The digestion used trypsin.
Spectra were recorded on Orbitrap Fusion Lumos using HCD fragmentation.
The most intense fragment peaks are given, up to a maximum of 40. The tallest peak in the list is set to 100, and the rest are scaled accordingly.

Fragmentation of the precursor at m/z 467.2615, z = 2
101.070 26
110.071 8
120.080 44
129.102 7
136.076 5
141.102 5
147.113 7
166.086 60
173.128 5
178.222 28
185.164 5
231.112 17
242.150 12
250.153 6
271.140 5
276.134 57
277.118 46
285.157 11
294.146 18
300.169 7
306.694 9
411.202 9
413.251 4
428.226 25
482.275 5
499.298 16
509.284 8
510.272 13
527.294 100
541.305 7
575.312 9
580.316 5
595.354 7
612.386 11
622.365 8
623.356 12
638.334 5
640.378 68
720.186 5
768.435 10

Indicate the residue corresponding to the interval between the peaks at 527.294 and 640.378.
Subtraction gives 113.084, which matches the residue mass of leucine or isoleucine (L/I) (113.084).

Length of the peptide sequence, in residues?
Number of residues: 7.

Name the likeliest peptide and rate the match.
K(gg)GQVIQF
Conf.: 99%

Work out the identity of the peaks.
y1 (166.086) | y2 (294.146) | b2 (300.169) | b3 (428.226) | b4 (527.294) | b5 (640.378) | b6 (768.435) | y2-H2O (276.134) | y2-NH3 (277.118) | b3-NH3 (411.202) | b4-H2O (509.284) | b4-NH3 (510.272) | b5-H2O (622.365) | b5-NH3 (623.356) | a4 (499.298) | a5 (612.386) | IQ internal (242.150) | GQV internal (285.157) | immonium Q (101.070) | immonium F (120.080)